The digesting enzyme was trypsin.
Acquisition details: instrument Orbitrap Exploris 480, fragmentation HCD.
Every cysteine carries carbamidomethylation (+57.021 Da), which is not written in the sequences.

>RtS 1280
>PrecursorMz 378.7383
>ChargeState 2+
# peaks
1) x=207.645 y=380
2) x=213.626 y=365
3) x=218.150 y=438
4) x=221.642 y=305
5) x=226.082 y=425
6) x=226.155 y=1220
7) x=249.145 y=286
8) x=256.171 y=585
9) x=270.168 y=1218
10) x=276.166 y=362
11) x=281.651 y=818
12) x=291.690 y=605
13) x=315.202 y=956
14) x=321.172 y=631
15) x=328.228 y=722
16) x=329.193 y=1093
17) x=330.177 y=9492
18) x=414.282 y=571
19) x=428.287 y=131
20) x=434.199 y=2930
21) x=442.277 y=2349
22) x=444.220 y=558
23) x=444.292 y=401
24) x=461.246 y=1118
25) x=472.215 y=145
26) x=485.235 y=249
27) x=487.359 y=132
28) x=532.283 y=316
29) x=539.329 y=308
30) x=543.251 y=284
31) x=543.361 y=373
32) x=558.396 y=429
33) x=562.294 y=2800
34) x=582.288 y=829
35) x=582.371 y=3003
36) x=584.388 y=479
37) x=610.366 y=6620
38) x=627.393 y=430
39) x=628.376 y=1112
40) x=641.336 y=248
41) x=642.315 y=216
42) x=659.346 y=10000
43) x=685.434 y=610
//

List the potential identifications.
#1 ATRIPAK | confident, 99%

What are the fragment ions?
b6 (610.37) | a6 (582.37) | b4 (442.28) | b5++ (270.17) | b3 (329.19) | y3 (315.20) | y6 (685.43) | a4 (414.28) | y5 (584.39) | y2 (218.15) | b5 (539.33) | b4++ (221.64) | y4 (428.29)

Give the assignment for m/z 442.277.
Ion b4 is the peak at m/z 442.277: the first 4 residues (ATRI), charge 1+.

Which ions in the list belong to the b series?
b3, b4, b5 and b6.

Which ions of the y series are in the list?
y2, y3, y4, y5 and y6.